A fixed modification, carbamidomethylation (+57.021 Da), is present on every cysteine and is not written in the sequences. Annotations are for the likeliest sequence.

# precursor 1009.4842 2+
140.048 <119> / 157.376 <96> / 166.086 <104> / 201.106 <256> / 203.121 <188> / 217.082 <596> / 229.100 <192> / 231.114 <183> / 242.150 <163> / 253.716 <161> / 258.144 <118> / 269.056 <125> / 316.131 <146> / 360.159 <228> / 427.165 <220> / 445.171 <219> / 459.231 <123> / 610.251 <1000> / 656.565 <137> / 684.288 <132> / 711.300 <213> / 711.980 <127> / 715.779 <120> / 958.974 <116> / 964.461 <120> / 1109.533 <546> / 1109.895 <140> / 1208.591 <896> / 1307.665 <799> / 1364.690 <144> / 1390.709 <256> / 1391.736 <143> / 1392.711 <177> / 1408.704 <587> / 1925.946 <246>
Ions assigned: y_1 = 166.086, y_5 = 610.251, y_6 = 711.300, b_2 = 231.114, b_3 = 360.159, b_4 = 459.231, b_10 = 1109.533, b_11 = 1208.591, b_12 = 1307.665, b_13 = 1408.704, b_13-H2O = 1390.709, a_2 = 203.121, PM-CO internal = 201.106, SE internal = 217.082, PM internal = 229.100, PMS internal = 316.131, PMSE internal = 445.171
Peptide: MVEVLAEEAHVVTPMSEF (confidence 90%)
Modified residues: none | Monoisotopic mass: 2016.9537 Da | Mass error: +0.1 ppm | Share of listed intensity explained: 71% | Backbone bonds with an ion: 8 of 17 | From protein: Vitellogenin (NEMVEDRAFT_v1g205229, A7S177) | Residues: 308-325 | Residues whose order the peaks leave open: M1-V2, L5-H10, P14-E17

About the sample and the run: Organism: Nematostella vectensis. Cleavage enzyme: trypsin. Instrument | Q Exactive. Peaks come from MaxQuant's processed lists, in which most multiply charged fragments are given as 1+.